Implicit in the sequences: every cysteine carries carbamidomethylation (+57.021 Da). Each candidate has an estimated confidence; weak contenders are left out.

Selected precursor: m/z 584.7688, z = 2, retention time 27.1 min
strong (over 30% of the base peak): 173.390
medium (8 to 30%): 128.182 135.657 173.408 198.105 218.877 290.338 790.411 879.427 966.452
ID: AMSPDIESYR, tentative, 60%
Measured neutral mass: 1167.523 Da
Peak labels: 879.427 = y7, 966.452 = y8

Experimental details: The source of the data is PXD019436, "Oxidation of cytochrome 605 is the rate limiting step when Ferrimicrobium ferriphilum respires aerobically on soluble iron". The biological material was derived from Ferrimicrobium acidiphilum DSM 19497. Experimental condition: run type: fraction series; strain: DSM 19497; material: cells; fraction: basic reverse phase fraction 05. Cleavage enzyme: trypsin. The fragmentation method was HCD, and the measurements were made on Orbitrap Fusion.